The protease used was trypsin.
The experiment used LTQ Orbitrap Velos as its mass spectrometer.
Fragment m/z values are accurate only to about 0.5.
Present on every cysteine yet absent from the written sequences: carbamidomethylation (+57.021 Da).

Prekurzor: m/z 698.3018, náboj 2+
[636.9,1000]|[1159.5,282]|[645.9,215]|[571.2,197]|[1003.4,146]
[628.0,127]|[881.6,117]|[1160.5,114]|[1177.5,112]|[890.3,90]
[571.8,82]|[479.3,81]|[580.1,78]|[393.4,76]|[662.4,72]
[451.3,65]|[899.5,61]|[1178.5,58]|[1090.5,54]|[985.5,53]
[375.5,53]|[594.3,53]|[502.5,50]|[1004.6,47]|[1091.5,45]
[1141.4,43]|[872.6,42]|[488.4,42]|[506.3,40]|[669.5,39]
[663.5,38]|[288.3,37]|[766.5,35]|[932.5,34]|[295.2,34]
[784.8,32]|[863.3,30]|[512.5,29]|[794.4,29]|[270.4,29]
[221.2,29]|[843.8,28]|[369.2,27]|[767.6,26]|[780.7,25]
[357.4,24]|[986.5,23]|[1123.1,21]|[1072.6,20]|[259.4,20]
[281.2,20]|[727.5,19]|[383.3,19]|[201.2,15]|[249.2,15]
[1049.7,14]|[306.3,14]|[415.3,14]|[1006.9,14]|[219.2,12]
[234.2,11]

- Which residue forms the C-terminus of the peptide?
  Serine, symbol S.

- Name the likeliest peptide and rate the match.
  EFGYDDYLSSLS (almost certain, 99%)

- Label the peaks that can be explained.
  y2-H2O at 201.2; y2 at 219.2; a2 at 249.2; b4-H2O at 479.3; y5 at 506.3; b5-H2O at 594.3; y6 at 669.5; y7-H2O at 766.5; b7 at 890.3; y8 at 899.5; b8-H2O at 985.5; b8-H2O iso1 at 986.5; b8 at 1003.4; b8 iso1 at 1004.6; b9-H2O at 1072.6; b9 at 1090.5; b9 iso1 at 1091.5; b10-H2O at 1159.5; b10-H2O iso1 at 1160.5; b10 at 1177.5; b10 iso1 at 1178.5

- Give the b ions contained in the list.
  b7, b8, b9 and b10.

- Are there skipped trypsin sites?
  No missed cleavages.